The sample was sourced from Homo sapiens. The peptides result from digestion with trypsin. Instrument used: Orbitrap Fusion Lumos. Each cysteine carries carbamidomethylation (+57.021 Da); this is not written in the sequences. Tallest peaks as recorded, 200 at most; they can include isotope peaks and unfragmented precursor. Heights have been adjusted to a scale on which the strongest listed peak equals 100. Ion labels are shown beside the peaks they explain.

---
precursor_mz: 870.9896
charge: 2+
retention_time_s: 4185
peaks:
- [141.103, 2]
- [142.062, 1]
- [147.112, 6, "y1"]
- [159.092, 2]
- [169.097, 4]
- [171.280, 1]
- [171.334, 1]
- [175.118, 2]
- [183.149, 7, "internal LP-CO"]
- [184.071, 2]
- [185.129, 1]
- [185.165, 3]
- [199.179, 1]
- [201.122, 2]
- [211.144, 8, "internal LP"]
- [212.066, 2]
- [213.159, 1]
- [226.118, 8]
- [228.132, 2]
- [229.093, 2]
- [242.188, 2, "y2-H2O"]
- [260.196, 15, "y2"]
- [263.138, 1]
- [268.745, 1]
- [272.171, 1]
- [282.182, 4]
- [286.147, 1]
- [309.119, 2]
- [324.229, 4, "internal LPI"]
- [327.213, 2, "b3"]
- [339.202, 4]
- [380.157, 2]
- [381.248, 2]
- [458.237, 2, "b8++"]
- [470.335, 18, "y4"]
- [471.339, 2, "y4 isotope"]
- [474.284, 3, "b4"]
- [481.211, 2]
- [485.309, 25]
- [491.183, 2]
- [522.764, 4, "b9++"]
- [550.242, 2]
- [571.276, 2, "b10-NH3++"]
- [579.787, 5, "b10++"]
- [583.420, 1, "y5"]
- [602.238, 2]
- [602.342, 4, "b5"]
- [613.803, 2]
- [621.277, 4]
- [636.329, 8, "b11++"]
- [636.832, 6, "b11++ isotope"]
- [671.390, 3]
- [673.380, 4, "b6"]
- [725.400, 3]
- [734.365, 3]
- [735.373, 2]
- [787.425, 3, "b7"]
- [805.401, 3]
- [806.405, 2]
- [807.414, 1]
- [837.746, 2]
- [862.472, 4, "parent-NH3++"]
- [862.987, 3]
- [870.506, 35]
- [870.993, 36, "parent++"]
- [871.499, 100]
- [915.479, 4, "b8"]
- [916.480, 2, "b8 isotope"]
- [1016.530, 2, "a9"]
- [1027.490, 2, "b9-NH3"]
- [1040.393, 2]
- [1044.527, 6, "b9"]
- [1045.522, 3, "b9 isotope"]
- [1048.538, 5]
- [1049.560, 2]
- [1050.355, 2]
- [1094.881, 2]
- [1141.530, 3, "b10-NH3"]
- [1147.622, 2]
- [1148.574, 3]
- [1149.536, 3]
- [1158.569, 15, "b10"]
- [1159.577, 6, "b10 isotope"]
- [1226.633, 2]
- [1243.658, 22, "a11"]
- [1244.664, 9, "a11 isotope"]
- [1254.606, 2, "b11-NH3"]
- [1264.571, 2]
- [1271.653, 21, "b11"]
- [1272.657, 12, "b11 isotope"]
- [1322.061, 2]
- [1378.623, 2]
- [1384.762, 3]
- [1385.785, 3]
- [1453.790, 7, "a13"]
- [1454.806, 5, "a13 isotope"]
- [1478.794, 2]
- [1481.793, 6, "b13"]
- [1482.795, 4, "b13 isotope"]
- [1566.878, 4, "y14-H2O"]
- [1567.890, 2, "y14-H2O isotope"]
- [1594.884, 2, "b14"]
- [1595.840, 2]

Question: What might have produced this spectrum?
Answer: RAVFQANQENLPILK
Reliability: confident, 99%

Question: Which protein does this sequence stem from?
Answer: Sodium/potassium-transporting ATPase subunit alpha-1 (ATP1A1, P05023), residues 430 to 444.